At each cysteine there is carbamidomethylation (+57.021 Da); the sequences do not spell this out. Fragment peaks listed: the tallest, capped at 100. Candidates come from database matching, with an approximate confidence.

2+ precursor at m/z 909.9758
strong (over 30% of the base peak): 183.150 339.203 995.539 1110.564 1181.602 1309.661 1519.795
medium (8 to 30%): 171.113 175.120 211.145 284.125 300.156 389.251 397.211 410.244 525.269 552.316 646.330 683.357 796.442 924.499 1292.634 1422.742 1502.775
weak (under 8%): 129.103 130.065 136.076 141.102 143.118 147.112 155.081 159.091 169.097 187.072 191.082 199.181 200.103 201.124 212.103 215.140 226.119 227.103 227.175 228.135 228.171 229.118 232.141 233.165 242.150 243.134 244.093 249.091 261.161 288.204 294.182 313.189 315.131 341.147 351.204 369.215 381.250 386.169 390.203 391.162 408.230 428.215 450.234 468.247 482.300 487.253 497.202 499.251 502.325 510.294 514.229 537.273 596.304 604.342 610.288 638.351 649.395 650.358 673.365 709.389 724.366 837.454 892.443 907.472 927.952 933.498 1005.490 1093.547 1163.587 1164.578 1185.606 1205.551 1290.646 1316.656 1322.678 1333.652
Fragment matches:
- 175.120: y1
- 288.204: y2
- 389.251: y3
- 552.316: y4
- 683.357: y5
- 796.442: y6
- 924.499: y7
- 995.539: y8
- 1110.564: y9
- 1181.602: y10
- 1309.661: y11
- 1422.742: y12
- 1519.795: y13
- 171.113: b2
- 300.156: b3
- 397.211: b4
- 510.294: b5
- 638.351: b6
- 709.389: b7
- 907.472: y7-NH3
- 1093.547: y9-NH3
- 1163.587: y10-H2O
- 1164.578: y10-NH3
- 1292.634: y11-NH3
- 646.330: y11-H2O^2+
- 1502.775: y13-NH3
- 143.118: a2
- 369.215: a4
- 482.300: a5
- 183.150: PI-CO internal
- 187.072: GE internal
- 200.103: QA internal
- 211.145: PI internal
- 215.140: TL internal
- 227.103: EP internal
- 242.150: IQ internal
- 284.125: GEP internal
- 313.189: IQA internal
- 315.131: QAD internal
- 339.203: PIQ internal
- 386.169: QADA internal
- 410.244: PIQA internal
- 428.215: IQAD internal
- 468.247: EPIQ internal
- 525.269: PIQAD internal
- 596.304: PIQADA internal
- 136.076: imm Y
Suggested sequence: IGEPIQADAQLMYTLR (0.99)
PTMs: none
Monoisotopic mass: 1817.9346 Da
Error: +1.4 ppm
Intensity explained: 83%
Bonds covered: 14 of 15
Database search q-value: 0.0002
Species: Streptomyces rimosus
Measured neutral mass: 1817.937 Da

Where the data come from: The sample was sourced from Streptomyces rimosus subsp. rimosus. Sample details: material: cells. The peptides come from proteins digested with trypsin. Instrument: Q Exactive HF. Multiply charged fragments may be listed at their singly charged m/z, since the data were charge-deconvoluted.